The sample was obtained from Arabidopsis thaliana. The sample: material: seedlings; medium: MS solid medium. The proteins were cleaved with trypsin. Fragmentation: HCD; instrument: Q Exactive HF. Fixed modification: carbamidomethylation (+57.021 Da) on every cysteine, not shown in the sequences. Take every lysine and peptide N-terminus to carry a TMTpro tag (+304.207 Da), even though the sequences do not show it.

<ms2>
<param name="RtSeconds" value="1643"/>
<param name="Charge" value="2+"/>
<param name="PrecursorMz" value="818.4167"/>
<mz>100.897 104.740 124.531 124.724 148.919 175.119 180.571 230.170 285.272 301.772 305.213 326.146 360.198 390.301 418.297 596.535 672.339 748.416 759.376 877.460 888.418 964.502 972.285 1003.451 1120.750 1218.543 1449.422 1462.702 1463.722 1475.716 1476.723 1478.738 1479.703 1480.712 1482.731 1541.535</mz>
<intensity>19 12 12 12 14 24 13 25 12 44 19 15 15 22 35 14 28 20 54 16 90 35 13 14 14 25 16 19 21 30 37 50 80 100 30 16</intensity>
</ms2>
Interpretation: INTDESPNTANR
How sure: almost certain
Molecular formula: C60[13C]7H111N19[15N]2O26; Error: +0.2 ppm; Intensity explained: 39%; Bond coverage: 7 of 11; Measured neutral mass: 1634.819 Da; Order not fixed by the main ion series: N2-T3, P7-T9, A10-N11
Marked peaks: 175.119 (y1), 360.198 (y3), 672.339 (y6), 759.376 (y7), 888.418 (y8), 1003.451 (y9), 1218.543 (y11), 418.297 (b1), 748.416 (b4), 877.460 (b5), 964.502 (b6), 390.301 (a1), 305.213 (intact tag)